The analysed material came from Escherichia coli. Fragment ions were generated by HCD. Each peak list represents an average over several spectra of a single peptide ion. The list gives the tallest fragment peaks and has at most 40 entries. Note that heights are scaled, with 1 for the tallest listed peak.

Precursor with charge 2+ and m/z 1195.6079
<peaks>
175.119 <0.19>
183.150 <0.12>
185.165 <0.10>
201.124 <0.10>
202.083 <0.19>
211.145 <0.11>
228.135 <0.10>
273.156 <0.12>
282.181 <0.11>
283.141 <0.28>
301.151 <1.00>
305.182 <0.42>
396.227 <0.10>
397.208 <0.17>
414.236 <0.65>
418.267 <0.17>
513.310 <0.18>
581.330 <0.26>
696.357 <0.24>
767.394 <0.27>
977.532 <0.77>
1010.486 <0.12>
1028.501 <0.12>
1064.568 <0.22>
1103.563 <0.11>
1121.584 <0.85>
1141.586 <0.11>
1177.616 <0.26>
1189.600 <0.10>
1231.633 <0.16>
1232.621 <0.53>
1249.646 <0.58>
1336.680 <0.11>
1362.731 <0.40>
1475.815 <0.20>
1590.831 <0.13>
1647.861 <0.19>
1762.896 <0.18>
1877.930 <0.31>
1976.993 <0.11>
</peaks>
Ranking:
* NSVLVDN[+0.9840]GDLIQGSPLADYISAK - 0.99
Modified residues: deamidation on N7
Theoretical neutral mass: 2389.2013 Da
Bonds covered: 18 of 22
Order not shown by the fragments: N1-S2, P15-L16, S21-K23
Peaks accounted for: 183.15 -> internal PL-CO, 201.12 -> y2-NH3, 202.08 -> b2, 211.15 -> internal PL, 273.16 -> a3, 282.18 -> internal PLA, 283.14 -> b3-H2O, 301.15 -> b3, 305.18 -> y3, 396.23 -> b4-H2O, 397.21 -> b4-NH3, 414.24 -> b4, 418.27 -> y4, 513.31 -> b5, 581.33 -> y5, 696.36 -> y6, 767.39 -> y7, 977.53 -> y9, 1010.49 -> b10-H2O, 1028.50 -> b10, 1064.57 -> y10, 1121.58 -> y11, 1141.59 -> b11, 1231.63 -> y12-H2O, 1232.62 -> y12-NH3, 1249.65 -> y12, 1362.73 -> y13, 1475.82 -> y14, 1590.83 -> y15, 1647.86 -> y16, 1762.90 -> y17, 1877.93 -> y18, 1976.99 -> y19